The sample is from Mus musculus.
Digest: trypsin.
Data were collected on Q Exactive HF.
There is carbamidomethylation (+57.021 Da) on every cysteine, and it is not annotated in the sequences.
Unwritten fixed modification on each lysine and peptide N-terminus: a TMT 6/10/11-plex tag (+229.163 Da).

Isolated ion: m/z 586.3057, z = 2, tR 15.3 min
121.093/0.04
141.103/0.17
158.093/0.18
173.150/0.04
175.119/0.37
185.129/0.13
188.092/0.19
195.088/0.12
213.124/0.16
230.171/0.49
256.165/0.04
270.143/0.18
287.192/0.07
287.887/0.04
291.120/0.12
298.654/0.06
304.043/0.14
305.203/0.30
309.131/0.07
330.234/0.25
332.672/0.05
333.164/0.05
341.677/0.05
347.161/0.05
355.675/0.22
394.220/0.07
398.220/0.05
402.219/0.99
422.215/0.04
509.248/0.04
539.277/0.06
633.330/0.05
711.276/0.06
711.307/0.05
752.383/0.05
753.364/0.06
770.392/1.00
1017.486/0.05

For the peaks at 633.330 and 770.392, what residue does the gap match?
The step is 137.062; histidine (H) has residue mass 137.059 and matches it.

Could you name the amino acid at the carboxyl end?
R, arginine.

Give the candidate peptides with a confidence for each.
GN(deam)HGNISSR
Assignment confidence: 0.99

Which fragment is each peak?
158.093 y1-17, 175.119 y1, 195.088 int HG, 230.171 cleaved tag, 287.192 b1, 298.654 b4^2+, 309.131 int HGN, 347.161 b5-17^2+, 355.675 b5^2+, 402.219 b2, 422.215 int HGNI, 539.277 b3, 633.330 y6, 752.383 y7-18, 753.364 y7-17, 770.392 y7